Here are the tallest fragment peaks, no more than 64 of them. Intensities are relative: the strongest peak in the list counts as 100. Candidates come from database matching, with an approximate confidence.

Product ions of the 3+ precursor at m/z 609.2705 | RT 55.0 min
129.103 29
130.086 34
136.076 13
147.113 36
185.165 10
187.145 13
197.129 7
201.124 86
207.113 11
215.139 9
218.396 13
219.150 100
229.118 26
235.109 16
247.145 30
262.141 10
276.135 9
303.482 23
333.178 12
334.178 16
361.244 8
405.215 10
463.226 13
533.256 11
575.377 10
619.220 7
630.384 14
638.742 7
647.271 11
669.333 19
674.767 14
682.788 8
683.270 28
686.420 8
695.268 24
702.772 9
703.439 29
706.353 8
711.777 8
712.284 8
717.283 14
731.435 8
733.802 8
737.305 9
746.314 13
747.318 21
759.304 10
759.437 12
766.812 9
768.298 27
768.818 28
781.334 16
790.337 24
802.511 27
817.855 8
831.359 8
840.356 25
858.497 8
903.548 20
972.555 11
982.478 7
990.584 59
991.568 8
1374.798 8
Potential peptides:
  FVLTPGTFYNDAEADK, carrying a calcium ion in place of two protons (+37.947 Da) at an undetermined site	0.40
  something unlisted	0.60
Interpreted peaks:
mz,ion
129.10,y1-H2O
130.09,y1-NH3
136.08,Y immonium
147.11,y1
219.15,a2
247.15,b2
262.14,y2
333.18,y3
533.26,y5
683.27,y12^2+
781.33,y14-H2O^2+
790.34,y14^2+
831.36,y15-NH3^2+

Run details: Organism: Drosophila melanogaster. The sample: material: cultured cells; medium: Schneider's Drosophila medium; time: 48 h. The enzyme used for digestion was trypsin. Instrument = Q Exactive HF; fragmentation = HCD.